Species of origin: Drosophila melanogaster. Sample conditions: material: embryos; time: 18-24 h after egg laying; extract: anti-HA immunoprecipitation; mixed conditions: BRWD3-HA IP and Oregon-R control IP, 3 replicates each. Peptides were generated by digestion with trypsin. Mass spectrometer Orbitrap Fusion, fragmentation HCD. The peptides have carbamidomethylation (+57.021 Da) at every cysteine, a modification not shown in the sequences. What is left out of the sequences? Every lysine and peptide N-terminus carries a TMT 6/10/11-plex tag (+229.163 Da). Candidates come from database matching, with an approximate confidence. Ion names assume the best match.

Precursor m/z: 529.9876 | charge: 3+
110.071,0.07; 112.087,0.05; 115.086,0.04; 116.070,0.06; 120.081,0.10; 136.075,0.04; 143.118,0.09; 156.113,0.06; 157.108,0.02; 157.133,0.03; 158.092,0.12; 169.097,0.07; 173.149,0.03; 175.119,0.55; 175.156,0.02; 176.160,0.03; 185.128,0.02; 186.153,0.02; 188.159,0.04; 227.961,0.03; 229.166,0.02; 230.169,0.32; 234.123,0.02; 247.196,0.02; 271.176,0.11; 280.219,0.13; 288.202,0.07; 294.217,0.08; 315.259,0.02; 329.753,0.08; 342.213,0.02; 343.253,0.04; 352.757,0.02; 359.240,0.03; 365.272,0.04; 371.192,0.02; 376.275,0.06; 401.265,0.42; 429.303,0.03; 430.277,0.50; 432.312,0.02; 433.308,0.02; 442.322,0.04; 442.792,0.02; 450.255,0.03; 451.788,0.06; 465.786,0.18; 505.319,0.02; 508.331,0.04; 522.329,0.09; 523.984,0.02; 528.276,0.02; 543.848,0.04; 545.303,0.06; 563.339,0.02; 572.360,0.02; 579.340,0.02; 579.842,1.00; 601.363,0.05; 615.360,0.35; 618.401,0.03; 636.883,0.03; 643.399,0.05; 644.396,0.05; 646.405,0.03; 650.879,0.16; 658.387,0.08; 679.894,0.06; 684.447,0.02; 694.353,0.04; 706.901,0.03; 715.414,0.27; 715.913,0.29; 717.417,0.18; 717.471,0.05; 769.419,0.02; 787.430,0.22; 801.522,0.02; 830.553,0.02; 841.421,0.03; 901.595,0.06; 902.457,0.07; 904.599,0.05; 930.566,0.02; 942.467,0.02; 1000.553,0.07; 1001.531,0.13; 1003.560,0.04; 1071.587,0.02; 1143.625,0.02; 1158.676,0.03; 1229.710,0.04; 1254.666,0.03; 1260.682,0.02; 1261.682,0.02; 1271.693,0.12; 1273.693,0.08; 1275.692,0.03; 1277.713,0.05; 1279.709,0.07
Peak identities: [(175.12, "y1"), (288.20, "y2"), (359.24, "y3"), (430.28, "y4"), (545.30, "y5"), (658.39, "y6"), (787.43, "y7"), (902.46, "y8"), (1001.53, "y9"), (294.22, "b1^2+"), (801.52, "b3"), (401.27, "b3^2+"), (930.57, "b4"), (465.79, "b4^2+"), (522.33, "b5^2+"), (1158.68, "b6"), (579.84, "b6^2+"), (1229.71, "b7"), (615.36, "b7^2+"), (650.88, "b8^2+"), (157.11, "y1-H2O"), (158.09, "y1-NH3"), (271.18, "y2-NH3"), (342.21, "y3-NH3"), (528.28, "y5-NH3"), (769.42, "y7-H2O"), (523.98, "precursor-H2O^3+"), (157.13, "int AL-CO"), (185.13, "int AL"), (371.19, "int LDAA"), (112.09, "imm(R-NH3)"), (230.17, "tag ion")]
Leading candidate: KVDELDAALR
Match confidence: 0.99
Molecular formula: C64[13C]8H124N16[15N]2O21
Theoretical neutral mass: 1586.9398 Da
Bonds covered: 9 of 9
Neutral mass: 1586.941 Da